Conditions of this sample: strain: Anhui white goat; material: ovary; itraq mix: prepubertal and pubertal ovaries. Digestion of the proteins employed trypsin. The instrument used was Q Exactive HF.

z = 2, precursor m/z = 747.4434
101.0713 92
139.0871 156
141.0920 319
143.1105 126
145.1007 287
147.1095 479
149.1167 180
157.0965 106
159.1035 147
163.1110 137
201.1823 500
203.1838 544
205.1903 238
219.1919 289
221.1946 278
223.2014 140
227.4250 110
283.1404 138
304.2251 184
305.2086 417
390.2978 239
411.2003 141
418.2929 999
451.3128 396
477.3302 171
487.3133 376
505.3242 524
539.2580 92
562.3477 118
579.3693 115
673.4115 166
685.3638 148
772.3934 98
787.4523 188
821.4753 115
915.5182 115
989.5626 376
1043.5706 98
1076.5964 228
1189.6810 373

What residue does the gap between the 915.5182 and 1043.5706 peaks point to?
It works out to 128.0524, which fits glutamine (Q) (residue mass 128.0586).

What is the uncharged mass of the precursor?
Using (m/z − 1.00728) × 2, the mass is 1492.872 Da.

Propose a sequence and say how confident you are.
[iTRAQ8plex]-LSPANQQK[iTRAQ8plex] (confident)

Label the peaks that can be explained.
y1 451.3128
y2 579.3693
y4 821.4753
y6 989.5626
y7 1076.5964
b1 418.2929
b2 505.3242
b4 673.4115
b5 787.4523
b6 915.5182
b7 1043.5706
y2-NH3 562.3477
b2-H2O 487.3133
a1 390.2978
a2 477.3302
imm Q 101.0713
whole tag 305.2086

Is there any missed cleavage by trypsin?
No missed cleavages.

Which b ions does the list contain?
b1, b2, b4, b5, b6 and b7.

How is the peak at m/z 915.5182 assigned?
At m/z 915.5182: b6, corresponding to the first 6 residues (LSPANQ), charge 1+.

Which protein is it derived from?
Transcription intermediary factor 1-beta (TRIM28, A0A452ECK7), residues 698 to 705 (other genes whose proteins hold it: 2).